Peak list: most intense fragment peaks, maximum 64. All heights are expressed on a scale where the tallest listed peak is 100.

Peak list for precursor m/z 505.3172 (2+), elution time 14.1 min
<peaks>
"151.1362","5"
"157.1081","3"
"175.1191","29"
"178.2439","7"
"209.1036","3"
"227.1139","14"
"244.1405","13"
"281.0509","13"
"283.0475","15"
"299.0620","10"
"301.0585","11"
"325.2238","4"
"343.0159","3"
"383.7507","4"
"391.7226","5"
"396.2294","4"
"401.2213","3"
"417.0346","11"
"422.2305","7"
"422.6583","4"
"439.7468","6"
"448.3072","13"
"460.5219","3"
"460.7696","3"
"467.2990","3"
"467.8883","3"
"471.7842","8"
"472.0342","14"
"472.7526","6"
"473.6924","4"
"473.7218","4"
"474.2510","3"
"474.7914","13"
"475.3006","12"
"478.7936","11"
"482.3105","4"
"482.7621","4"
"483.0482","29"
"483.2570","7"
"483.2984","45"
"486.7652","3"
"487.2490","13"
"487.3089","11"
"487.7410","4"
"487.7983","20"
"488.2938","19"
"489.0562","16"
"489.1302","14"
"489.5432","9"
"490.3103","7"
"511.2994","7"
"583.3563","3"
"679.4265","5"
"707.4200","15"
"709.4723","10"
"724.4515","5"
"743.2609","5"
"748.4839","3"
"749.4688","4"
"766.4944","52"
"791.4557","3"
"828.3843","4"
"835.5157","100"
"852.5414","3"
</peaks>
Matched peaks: b(8) 835.5157; y(7) 766.4944; y(1) 175.1191; b(7) 707.4200; b(2)-NH3 227.1139; b(2) 244.1405; y(6) 709.4723; b(5) 511.2994; a(7) 679.4265; y(4)-NH3 482.3105; y(7)-NH3 749.4688; int(PVK) 325.2238; y(7)++ 383.7507; y(1)-H2O 157.1081
Candidate: SRGPLPVKR [0.99]
PTMs: none; Molecular formula: C44H80N16O11; Calculated monoisotopic mass: 1008.6192 Da; Intensity explained: 38%; Bond coverage: 5 of 8; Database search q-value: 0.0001; Observed mass: 1008.620 Da; Order taken from the database: S1-R2, P4-L5, P6-V7

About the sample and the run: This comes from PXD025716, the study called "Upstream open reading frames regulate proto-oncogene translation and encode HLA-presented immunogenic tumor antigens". In terms of species, the sample is from Homo sapiens. Recorded for this sample: material: CD34-enriched hematopoietic progenitor cells from mobilized blood; clinical group: benign (no hematological malignancy); extract: HLA class I peptides (W6/32 immunoaffinity); method: nano-LC-MS/MS, Orbitrap Fusion Lumos, CID, positive. The peptides under study were measured in the absence of a protease digestion step. Dissociation method: CID.